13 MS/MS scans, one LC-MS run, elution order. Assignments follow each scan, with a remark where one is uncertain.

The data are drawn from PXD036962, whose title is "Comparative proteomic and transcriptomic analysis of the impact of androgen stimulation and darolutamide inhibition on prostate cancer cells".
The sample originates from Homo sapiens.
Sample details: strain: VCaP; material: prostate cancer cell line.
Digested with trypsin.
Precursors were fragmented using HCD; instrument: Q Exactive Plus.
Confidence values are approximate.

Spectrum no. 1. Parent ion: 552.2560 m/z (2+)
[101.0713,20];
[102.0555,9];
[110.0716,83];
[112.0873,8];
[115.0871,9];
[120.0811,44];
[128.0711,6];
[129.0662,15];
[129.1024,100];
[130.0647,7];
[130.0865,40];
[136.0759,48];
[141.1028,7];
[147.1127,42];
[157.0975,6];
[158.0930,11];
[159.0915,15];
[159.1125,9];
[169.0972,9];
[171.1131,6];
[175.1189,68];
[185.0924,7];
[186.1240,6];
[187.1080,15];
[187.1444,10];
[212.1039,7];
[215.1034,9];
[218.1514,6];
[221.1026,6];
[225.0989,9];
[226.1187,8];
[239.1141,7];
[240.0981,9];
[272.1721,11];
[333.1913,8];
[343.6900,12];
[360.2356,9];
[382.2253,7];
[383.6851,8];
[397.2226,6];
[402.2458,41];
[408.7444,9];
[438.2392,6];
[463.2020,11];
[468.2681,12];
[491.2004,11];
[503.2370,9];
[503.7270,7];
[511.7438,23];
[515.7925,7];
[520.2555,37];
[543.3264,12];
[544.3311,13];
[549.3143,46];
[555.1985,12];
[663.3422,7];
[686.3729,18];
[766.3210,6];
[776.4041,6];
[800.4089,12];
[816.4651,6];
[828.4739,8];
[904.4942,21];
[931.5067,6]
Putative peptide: [Formyl]-M[Oxidation]QNHFGAVR
Certainty: moderate, 75%
Matched peaks: immonium Q (101.0713), immonium H (110.0716), immonium R-NH3 (112.0873), immonium F (120.0811), y1-NH3 (158.0930), y1 (175.1189), b2-CH4SO (240.0981), y6²⁺ (343.6900), y4 (402.2458), b4-CH4SO (491.2004), prec-CH4SO²⁺ (520.2555), y5 (549.3143), b4 (555.1985), y6 (686.3729), b7-CH4SO (766.3210), y7 (800.4089)

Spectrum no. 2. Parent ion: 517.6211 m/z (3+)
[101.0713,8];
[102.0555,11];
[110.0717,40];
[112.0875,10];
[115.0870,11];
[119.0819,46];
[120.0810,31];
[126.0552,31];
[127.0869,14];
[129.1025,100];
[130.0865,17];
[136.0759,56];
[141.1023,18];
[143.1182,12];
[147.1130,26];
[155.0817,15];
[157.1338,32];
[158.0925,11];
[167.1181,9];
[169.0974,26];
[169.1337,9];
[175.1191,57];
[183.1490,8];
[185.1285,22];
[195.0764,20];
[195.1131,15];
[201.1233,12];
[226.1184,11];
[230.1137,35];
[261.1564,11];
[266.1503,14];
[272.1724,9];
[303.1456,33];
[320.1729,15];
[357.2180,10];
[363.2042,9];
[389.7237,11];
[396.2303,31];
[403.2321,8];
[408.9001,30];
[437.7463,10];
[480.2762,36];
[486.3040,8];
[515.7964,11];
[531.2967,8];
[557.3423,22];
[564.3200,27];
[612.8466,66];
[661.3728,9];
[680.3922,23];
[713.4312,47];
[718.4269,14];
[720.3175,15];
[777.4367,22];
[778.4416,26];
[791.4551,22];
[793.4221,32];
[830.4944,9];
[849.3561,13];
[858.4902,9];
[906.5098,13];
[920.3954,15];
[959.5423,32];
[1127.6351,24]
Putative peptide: TQPPPAPAPHATLPR
Certainty: very strong, 99%
Modified residues: none | Mass error: +3.2 ppm | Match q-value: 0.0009 | Residues whose order the peaks leave open: T1-Q2, P7-A8, P9-H10, T12-L13
Matched peaks: immonium Q (101.0713), immonium H (110.0717), immonium R-NH3 (112.0875), y1-NH3 (158.0925), y1 (175.1191), b2 (230.1137), int. PPA (266.1503), y2 (272.1724), int. PPPA (363.2042), y7²⁺ (396.2303), y12³⁺ (408.9001), y9²⁺ (480.2762), y4 (486.3040), y10²⁺ (515.7964), int. PPPAPA (531.2967), y5 (557.3423), y11²⁺ (564.3200), y12²⁺ (612.8466), y13²⁺ (661.3728), y7 (791.4551), y9 (959.5423), y11 (1127.6351)

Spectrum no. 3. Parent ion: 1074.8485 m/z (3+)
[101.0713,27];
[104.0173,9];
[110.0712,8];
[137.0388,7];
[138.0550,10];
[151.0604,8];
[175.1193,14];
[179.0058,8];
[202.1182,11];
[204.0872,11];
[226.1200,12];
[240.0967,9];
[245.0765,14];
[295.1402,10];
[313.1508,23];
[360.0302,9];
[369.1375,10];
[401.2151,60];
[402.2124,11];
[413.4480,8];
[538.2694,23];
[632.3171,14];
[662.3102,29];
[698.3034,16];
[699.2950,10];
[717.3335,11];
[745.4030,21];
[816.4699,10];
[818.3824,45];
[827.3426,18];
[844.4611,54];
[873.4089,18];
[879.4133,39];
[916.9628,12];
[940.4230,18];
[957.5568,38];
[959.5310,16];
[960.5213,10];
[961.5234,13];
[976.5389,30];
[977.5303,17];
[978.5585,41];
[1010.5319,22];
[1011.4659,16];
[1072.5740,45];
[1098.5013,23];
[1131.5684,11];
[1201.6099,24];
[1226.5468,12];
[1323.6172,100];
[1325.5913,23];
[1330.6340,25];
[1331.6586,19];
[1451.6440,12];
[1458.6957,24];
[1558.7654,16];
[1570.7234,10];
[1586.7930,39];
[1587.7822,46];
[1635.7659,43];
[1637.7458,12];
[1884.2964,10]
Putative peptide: RGPTGYLVLDEEQQPSQPQSALEC[Carbamidomethyl]HPER isolated at M+1
Certainty: moderate, 75%
Not ruled out: RGPTGYLVLDEEQQ[Deamidated]PSQPQSALEC[Carbamidomethyl]HPER (very weak, 20%)
Matched peaks, taking the likeliest candidate: immonium Q (101.0713), immonium H (110.0712), y1 (175.1193), b5-H2O²⁺ (226.1200), int. DE (245.0765), int. QPS-H2O (295.1402), int. QPS (313.1508), y3 (401.2151), y4 (538.2694), b6 (632.3171), y11²⁺ (662.3102), y5 (698.3034), y12-H2O²⁺ (717.3335), b7 (745.4030), a8 (816.4699), y14²⁺ (818.3824), y6 (827.3426), b8 (844.4611), y15-H2O²⁺ (873.4089), y7 (940.4230), b9 (957.5568), y8 (1011.4659), b10 (1072.5740), y9 (1098.5013), b11 (1201.6099), y10 (1226.5468), y11 (1323.6172), y12 (1451.6440), b13 (1458.6957), b14 (1586.7930), y14 (1635.7659)

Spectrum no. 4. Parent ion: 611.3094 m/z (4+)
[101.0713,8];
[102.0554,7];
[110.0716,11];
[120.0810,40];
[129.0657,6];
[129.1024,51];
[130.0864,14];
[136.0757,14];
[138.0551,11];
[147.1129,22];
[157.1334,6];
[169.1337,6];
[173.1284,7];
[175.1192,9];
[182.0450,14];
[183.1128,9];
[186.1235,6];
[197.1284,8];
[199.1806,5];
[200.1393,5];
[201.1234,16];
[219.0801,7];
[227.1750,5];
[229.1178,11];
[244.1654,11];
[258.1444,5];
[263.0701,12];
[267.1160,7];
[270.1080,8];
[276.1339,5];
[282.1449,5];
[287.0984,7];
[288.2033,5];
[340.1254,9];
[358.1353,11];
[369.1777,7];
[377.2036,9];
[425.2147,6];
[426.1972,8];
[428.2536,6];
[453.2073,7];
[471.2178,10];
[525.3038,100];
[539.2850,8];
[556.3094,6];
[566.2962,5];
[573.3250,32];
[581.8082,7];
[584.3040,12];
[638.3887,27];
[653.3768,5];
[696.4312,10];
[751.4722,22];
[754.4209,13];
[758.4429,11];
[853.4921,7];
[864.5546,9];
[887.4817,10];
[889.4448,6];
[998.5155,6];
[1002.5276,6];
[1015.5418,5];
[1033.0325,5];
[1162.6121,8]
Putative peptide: LDM[Oxidation]FGNDDKLIFQEGKPVTEK isolated at M+2
Certainty: strong, 90%
Modified residues: oxidation on M3 | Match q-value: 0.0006 | Residues whose order the peaks leave open: L1-D2, F4-I11, G15-K16, P17-V18, T19-E20
Matched peaks: immonium Q (101.0713), immonium E (102.0554), immonium F (120.0810), y1-H2O (129.1024), y1-NH3 (130.0864), y1 (147.1129), a2 (201.1234), b2 (229.1178), y2-H2O (258.1444), int. GND (287.0984), y3 (377.2036), y5 (573.3250), y10²⁺ (581.8082), y7 (758.4429), y8 (887.4817), y9-NH3 (998.5155), y9 (1015.5418), y18²⁺ (1033.0325), y10 (1162.6121)

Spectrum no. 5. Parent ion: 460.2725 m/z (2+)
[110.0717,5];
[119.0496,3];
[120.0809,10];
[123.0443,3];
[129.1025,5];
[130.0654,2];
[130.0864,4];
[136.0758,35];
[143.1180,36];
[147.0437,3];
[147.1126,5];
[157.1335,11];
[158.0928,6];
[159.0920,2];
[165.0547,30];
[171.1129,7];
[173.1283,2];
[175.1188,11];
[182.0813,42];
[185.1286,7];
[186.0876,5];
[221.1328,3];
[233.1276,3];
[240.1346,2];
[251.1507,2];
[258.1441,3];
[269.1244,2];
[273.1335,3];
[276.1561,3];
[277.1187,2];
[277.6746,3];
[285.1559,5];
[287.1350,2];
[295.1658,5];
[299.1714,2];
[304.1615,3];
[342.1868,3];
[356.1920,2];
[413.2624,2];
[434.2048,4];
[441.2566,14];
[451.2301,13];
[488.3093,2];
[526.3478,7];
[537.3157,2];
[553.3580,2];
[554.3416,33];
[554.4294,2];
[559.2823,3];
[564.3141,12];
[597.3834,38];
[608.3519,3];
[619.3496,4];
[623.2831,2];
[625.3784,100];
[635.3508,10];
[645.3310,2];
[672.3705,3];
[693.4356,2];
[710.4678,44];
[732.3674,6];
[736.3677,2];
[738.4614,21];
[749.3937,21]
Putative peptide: RNAVLAIY
Certainty: strong, 95%
Modified residues: none | Mass error: +1.9 ppm | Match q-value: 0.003 | Residues whose order the peaks leave open: R1-A3
Matched peaks: immonium Y (136.0758), int. AV-CO (143.1180), int. LA-CO (157.1335), int. NA-CO (158.0928), int. AV (171.1129), y1 (182.0813), int. LA (185.1286), int. NA (186.0876), b4²⁺ (221.1328), b5²⁺ (277.6746), int. NAV (285.1559), y2 (295.1658), b3 (342.1868), a4 (413.2624), b4 (441.2566), a5 (526.3478), b5-NH3 (537.3157), b5 (554.3416), a6 (597.3834), b6-NH3 (608.3519), b6 (625.3784), a7 (710.4678), b7 (738.4614)

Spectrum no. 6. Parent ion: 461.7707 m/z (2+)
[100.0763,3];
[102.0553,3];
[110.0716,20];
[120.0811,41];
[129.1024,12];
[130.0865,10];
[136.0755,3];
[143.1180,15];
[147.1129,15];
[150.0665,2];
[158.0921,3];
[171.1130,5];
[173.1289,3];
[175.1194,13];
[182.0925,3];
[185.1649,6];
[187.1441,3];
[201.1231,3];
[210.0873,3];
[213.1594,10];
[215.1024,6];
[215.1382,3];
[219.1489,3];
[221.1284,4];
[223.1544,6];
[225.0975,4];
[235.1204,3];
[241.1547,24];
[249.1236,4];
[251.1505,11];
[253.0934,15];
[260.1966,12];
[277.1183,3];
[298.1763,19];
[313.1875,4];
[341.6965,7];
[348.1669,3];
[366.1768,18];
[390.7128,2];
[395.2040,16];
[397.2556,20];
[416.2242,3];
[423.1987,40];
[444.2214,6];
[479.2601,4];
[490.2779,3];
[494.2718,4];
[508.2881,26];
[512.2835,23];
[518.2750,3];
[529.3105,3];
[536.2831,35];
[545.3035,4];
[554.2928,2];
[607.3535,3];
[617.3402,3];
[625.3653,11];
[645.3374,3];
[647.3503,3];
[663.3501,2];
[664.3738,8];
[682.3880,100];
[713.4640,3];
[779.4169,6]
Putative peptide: [Formyl]-VIGIDHIK
Certainty: strong, 85%
Modified residues: formylation on the N-terminus | Mass error: -1.6 ppm | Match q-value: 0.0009 | Residues whose order the peaks leave open: V1-I2
Matched peaks: a1 (100.0763), immonium H (110.0716), y1-H2O (129.1024), y1-NH3 (130.0865), int. IG-CO (143.1180), y1 (147.1129), int. IG (171.1130), a2 (213.1594), int. HI-CO (223.1544), int. DH-CO (225.0975), b2 (241.1547), int. HI (251.1505), int. DH (253.0934), y2 (260.1966), b3 (298.1763), y5²⁺ (313.1875), y6²⁺ (341.6965), int. IDH (366.1768), y3 (397.2556), int. GIDH (423.1987), int. IDHI (479.2601), y4-H2O (494.2718), y4 (512.2835), y5-H2O (607.3535), y5 (625.3653), b6-H2O (645.3374), b6 (663.3501), y6-H2O (664.3738), y6 (682.3880)

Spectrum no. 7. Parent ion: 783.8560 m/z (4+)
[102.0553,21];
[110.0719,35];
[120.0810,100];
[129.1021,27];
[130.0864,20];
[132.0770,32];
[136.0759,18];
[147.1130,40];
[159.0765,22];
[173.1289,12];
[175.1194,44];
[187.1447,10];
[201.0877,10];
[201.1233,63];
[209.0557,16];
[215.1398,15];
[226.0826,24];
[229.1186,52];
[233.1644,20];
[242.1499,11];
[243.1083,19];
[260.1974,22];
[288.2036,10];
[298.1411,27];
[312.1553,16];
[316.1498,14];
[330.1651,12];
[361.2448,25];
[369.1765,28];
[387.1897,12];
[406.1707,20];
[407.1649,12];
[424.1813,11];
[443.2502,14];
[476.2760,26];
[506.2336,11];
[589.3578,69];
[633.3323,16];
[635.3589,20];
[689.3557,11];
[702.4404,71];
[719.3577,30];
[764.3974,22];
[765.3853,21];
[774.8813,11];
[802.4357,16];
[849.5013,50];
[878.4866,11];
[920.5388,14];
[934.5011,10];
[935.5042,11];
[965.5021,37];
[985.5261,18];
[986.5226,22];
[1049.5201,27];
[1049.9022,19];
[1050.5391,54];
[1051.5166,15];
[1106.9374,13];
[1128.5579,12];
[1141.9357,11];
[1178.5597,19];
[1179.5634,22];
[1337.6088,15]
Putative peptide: NQC[Carbamidomethyl]TDHGADM[Oxidation]ISIHN[Deamidated]EEENAFILDTLK
Certainty: moderate, 70%
Not ruled out: NQC[Carbamidomethyl]TDHGADM[Oxidation]ISIHNEEEN[Deamidated]AFILDTLK (very weak, 15%)
Matched peaks, taking the likeliest candidate: immonium E (102.0553), immonium H (110.0719), immonium F (120.0810), y1-H2O (129.1021), y1-NH3 (130.0864), y1 (147.1130), b2-NH3 (226.0826), b2 (243.1083), y2 (260.1974), int. LDT-H2O (312.1553), int. LDT (330.1651), y3 (361.2448), int. ILDT (443.2502), y4 (476.2760), y5 (589.3578), y6 (702.4404), y7 (849.5013), y8 (920.5388), b18²⁺ (1049.9022), b19²⁺ (1106.9374)

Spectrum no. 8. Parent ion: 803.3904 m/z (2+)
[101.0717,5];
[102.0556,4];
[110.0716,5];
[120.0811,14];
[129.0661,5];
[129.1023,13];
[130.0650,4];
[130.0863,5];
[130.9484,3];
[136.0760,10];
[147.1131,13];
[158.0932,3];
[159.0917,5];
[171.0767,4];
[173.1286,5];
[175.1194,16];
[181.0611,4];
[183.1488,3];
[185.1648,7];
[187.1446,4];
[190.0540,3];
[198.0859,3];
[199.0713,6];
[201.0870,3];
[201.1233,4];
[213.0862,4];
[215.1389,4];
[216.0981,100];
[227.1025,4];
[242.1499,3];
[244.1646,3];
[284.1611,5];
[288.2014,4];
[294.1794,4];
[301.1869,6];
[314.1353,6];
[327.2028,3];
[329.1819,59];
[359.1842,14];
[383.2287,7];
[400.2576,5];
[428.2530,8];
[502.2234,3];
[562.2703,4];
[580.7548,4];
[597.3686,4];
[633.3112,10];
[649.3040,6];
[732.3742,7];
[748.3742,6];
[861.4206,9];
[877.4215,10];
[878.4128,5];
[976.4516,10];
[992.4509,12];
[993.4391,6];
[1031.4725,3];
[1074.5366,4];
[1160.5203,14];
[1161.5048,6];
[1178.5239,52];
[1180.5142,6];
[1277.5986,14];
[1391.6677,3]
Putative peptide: TNLVWDEVSGQW[Oxidation]R
Certainty: moderate, 65%
Not ruled out: TNLVW[Oxidation]DEVSGQWR (very weak, 5%)
Matched peaks, taking the likeliest candidate: immonium Q (101.0717), immonium E (102.0556), y1-NH3 (158.0932), immonium W (159.0917), y1 (175.1194), b2-H2O (198.0859), b2-NH3 (199.0713), b2 (216.0981), a3 (301.1869), int. NLV (327.2028), b3 (329.1819), y2-H2O (359.1842), a4 (400.2576), b4 (428.2530), y4 (562.2703), y9-H2O²⁺ (580.7548), y5 (649.3040), y6 (748.3742), y7 (877.4215), y8 (992.4509), y9-H2O (1160.5203), y9-NH3 (1161.5048), y9 (1178.5239), y10 (1277.5986)

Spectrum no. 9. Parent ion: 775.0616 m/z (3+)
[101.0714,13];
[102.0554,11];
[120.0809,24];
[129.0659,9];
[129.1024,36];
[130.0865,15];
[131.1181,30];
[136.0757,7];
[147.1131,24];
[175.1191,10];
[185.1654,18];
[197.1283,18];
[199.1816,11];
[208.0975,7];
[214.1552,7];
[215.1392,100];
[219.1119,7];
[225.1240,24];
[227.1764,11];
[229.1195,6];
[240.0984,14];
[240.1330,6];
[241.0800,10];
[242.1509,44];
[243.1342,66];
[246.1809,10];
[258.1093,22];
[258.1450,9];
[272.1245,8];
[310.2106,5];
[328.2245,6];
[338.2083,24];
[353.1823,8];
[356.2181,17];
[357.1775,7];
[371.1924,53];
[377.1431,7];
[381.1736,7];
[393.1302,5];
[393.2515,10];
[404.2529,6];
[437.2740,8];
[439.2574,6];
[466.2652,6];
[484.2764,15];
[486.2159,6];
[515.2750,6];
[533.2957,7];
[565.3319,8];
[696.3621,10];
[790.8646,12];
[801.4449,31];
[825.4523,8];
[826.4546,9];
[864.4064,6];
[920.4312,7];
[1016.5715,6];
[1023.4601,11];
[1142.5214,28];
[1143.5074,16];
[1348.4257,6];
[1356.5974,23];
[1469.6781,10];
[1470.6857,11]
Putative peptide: IQEIIEQLDVTTS[Formyl]EYEKEK
Certainty: weak, 60%
Not ruled out: IQEIIEQLDVTT[Formyl]SEYEKEK (very weak, 25%); IQEIIEQLDVT[Formyl]TSEYEKEK (very weak, 5%)
Matched peaks, taking the likeliest candidate: immonium Q (101.0714), immonium E (102.0554), y1-H2O (129.1024), y1-NH3 (130.0865), immonium Y (136.0757), y1 (147.1131), a2 (214.1552), b2-NH3 (225.1240), b2 (242.1509), y2-H2O (258.1450), int. EII-H2O (338.2083), b3-H2O (353.1823), int. EII (356.2181), int. QLD (357.1775), b3 (371.1924), y3 (404.2529), b4-H2O (466.2652), b4 (484.2764), int. EQLD (486.2159), y4-H2O (515.2750), y4 (533.2957), y5 (696.3621), y13-NH3²⁺ (790.8646), y15²⁺ (920.4312), y8-H2O (1023.4601), y9 (1142.5214), y11 (1356.5974), y12 (1469.6781), y12 13C (1470.6857)

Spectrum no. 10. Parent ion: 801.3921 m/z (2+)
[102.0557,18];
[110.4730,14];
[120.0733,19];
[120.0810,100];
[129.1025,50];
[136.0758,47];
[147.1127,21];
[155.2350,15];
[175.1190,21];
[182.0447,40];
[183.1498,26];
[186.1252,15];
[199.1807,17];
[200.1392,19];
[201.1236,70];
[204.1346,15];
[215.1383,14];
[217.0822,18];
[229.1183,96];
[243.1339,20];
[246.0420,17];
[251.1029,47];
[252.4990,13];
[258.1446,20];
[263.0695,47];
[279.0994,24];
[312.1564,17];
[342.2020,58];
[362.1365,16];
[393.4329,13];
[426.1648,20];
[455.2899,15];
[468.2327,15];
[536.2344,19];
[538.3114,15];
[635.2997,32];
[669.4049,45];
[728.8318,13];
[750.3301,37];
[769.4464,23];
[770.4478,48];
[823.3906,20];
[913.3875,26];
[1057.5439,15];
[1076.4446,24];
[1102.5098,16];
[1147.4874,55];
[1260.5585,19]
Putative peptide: DLLIAYYDVD[Dehydrated]YEK
Certainty: moderate, 75%
Not ruled out: DLLIAYYDVDYE[Dehydrated]K (very weak, 10%)
Matched peaks, taking the likeliest candidate: immonium E (102.0557), y1-H2O (129.1025), immonium Y (136.0758), y1 (147.1127), a2 (201.1236), b2 (229.1183), y2-H2O (258.1446), b3 (342.2020), b4 (455.2899), y4 (536.2344), y5 (635.2997), y6 (750.3301), y7 (913.3875), y8 (1076.4446), y9 (1147.4874), y10 (1260.5585)

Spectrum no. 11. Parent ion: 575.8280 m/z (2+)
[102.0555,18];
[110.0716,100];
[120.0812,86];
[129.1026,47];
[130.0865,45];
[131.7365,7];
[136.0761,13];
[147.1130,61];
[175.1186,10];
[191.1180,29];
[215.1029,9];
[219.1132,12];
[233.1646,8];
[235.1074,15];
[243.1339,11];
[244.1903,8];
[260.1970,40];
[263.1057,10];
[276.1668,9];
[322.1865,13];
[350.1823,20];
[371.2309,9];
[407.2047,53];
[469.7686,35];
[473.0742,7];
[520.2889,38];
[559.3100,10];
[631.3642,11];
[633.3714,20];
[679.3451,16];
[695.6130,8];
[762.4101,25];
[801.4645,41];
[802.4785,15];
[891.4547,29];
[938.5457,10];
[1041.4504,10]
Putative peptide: [Formyl]-LAHGLLEELK
Certainty: strong, 90%
Modified residues: formylation on the N-terminus | Mass error: +1.8 ppm | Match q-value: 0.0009 | Residues whose order the peaks leave open: L1-A2
Matched peaks: immonium E (102.0555), immonium H (110.0716), y1-H2O (129.1026), y1-NH3 (130.0865), y1 (147.1130), int. LE (243.1339), y2 (260.1970), a3 (322.1865), b3 (350.1823), y3-H2O (371.2309), b4 (407.2047), y8²⁺ (469.7686), b5 (520.2889), y5 (631.3642), b6 (633.3714), b7 (762.4101), y7 (801.4645), b8 (891.4547)

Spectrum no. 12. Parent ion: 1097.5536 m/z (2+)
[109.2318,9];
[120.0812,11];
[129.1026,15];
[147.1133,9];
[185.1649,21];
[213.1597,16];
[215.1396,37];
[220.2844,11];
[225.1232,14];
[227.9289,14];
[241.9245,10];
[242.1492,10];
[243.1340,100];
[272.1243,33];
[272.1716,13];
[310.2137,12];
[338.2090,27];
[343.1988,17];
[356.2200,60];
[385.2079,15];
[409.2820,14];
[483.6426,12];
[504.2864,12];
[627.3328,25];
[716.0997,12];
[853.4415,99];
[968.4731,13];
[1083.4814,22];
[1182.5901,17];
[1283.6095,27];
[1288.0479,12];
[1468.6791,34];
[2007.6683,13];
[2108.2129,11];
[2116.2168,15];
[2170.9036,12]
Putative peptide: EILVGDVGQTVDDPYAT[Formyl]FVK
Certainty: moderate, 80%
Matched peaks: immonium F (120.0812), y1-H2O (129.1026), y1 (147.1133), int. LV-CO (185.1649), int. LV (213.1597), a2 (215.1396), b2-H2O (225.1232), b2 (243.1340), int. VGD (272.1243), b3-H2O (338.2090), b3 (356.2200), int. LVGD (385.2079), y4-H2O (504.2864), b6 (627.3328), y7 (853.4415), y8 (968.4731), y9 (1083.4814), y10 (1182.5901), y11 (1283.6095), y13 (1468.6791)

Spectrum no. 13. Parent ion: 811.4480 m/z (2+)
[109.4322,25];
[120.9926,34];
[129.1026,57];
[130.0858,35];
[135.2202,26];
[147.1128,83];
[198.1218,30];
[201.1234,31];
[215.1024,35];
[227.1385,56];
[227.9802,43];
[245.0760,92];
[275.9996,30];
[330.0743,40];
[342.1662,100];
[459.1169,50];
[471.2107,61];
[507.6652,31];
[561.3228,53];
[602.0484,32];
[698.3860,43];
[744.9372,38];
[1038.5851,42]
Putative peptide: [Formyl]-VVDELNLLHTELAK
Certainty: strong, 85%
Modified residues: formylation on the N-terminus | Mass error: +5.6 ppm | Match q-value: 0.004 | Residues whose order the peaks leave open: V1-V2, N6-L8, T10-A13
Matched peaks: y1-H2O (129.1026), y1-NH3 (130.0858), y1 (147.1128), y2-NH3 (201.1234), int. VD (215.1024), b2 (227.1385), int. DE (245.0760), b3 (342.1662), b4 (471.2107), y5 (561.3228), y6 (698.3860), y9 (1038.5851)